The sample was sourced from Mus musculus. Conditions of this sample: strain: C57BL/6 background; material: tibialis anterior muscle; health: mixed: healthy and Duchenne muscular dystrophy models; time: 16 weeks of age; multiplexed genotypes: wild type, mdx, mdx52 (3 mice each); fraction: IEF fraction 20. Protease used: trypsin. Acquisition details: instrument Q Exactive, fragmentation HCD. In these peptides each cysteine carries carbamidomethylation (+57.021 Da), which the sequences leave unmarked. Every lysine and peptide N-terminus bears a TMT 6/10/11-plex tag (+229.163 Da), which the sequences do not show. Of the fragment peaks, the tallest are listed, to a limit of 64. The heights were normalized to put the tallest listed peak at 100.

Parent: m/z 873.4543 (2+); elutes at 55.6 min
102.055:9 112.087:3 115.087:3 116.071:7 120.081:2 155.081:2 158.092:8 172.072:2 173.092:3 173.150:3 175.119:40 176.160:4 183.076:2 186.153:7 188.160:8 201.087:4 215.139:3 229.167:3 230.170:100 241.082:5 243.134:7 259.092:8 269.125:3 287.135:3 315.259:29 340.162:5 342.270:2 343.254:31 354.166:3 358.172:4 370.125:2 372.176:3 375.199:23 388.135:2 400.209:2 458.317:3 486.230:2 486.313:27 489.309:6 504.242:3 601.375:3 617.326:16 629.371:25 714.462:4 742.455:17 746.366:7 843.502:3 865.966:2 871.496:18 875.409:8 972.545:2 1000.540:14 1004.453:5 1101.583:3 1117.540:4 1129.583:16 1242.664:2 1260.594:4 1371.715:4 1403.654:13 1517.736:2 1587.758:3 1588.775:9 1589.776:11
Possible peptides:
  IE(me)E(me)LEEEIEAER	0.45
  IE(me)E(me)LEEELEAER	0.45
Leucine and isoleucine cannot be told apart here.
Peak identities (first sequence): imm E = 102.06, imm R-17 = 112.09, y(1)-17 = 158.09, EA-28 internal = 173.09, y(1) = 175.12, EA-18 internal = 183.08, EA internal = 201.09, LE-28 internal = 215.14, tag ion = 230.17, EE-18 internal = 241.08, LE internal = 243.13, EE internal = 259.09, y(2)-17 = 287.14, a(1) = 315.26, b(1) = 343.25, LEE-18 internal = 354.17, y(3)-17 = 358.17, EEE-18 internal = 370.13, LEE internal = 372.18, y(3) = 375.20, EEE internal = 388.14, E(me)E(me)L internal = 400.21, a(2) = 458.32, y(4)-18 = 486.23, b(2) = 486.31, y(4) = 504.24, a(3) = 601.38, y(5) = 617.33, b(3) = 629.37, a(4) = 714.46, b(4) = 742.46, y(6) = 746.37, a(5) = 843.50, b(5) = 871.50, y(7) = 875.41, a(6) = 972.55, b(6) = 1000.54, y(8) = 1004.45, a(7) = 1101.58, y(9) = 1117.54, b(7) = 1129.58, b(8) = 1242.66, y(10) = 1260.59, b(9) = 1371.72, y(11) = 1403.65